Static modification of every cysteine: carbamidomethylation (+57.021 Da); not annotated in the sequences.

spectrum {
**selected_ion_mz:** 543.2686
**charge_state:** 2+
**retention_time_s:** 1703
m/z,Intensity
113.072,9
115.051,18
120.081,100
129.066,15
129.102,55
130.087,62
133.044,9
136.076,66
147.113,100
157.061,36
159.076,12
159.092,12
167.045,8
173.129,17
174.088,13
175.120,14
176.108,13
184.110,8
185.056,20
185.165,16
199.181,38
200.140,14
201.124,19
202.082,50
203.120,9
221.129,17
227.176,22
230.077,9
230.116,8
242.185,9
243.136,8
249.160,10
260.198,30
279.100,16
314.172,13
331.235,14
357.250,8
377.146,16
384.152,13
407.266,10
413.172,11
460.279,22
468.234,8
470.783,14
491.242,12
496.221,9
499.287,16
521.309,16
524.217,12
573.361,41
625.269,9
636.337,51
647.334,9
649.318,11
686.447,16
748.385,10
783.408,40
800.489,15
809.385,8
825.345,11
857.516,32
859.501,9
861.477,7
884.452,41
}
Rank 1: SNTFDNFIK [0.99]
Elemental formula: C49H72N12O16; Monoisotopic mass: 1084.5189 Da; Error: +3.4 ppm; Intensity explained: 47%; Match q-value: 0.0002; Observed mass: 1084.523 Da; Order not fixed by the main ion series: S1-N2
Marked peaks: 120.081 [immonium F]; 129.102 [y1-H2O]; 130.087 [y1-NH3]; 147.113 [y1]; 174.088 [a2]; 185.056 [b2-NH3]; 202.082 [b2]; 242.185 [y2-H2O]; 260.198 [y2]; 377.146 [FDN internal]; 407.266 [y3]; 491.242 [y8-NH3²⁺]; 521.309 [y4]; 524.217 [FDNF internal]; 636.337 [y5]; 783.408 [y6]; 884.452 [y7]

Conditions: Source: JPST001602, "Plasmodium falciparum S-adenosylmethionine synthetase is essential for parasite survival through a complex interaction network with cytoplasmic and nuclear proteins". Protein digestion was performed with trypsin. The experiment used HCD for fragmentation.